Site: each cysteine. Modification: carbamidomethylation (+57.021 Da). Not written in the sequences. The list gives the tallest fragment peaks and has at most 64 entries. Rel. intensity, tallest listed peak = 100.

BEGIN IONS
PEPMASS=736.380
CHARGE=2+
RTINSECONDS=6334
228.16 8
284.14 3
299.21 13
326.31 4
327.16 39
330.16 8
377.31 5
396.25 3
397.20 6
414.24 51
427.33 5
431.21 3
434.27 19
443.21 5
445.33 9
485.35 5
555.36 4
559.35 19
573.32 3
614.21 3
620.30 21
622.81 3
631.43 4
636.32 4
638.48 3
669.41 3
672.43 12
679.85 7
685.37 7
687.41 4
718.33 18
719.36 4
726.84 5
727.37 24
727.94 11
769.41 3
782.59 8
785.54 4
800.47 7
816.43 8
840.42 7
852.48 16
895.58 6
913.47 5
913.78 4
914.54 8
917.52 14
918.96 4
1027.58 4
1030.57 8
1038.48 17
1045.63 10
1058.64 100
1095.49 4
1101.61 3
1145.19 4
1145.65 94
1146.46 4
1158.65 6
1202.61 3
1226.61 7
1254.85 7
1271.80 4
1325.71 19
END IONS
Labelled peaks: 1058.64 = y9, 1145.65 = y10, 414.24 = b4, 327.16 = b3, 727.37 = p-H2O(2+), 620.30 = y5, 434.27 = y4, 1325.71 = b12, 1038.48 = b9, 852.48 = b8, 299.21 = a3, 228.16 = b2, 1226.61 = b11, 397.20 = b4-NH3, 377.31 = y3, 1095.49 = b10, 1146.46 = y10+i, 396.25 = b4-H2O, 573.32 = y10(2+)
Ranked matches: {"[+42.0106]-ANVSPDLLWGMVK": "very strong"}
Cleavages seen: 8 of 12; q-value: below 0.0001; Protein: Ribosomal eL28/Mak16 domain-containing protein (AB1Y20_001962, A0AB34J9N1); Protein positions: 2-14; Precursor neutral mass: 1470.745 Da

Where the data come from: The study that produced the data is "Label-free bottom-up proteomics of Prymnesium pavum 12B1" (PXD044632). organism=Prymnesium parvum. The protein sample was treated with trypsin for digestion. The mass spectrometer used was Orbitrap Fusion, with CID as the fragmentation method. Low-resolution MS/MS; allow 0.5 m/z on fragment masses.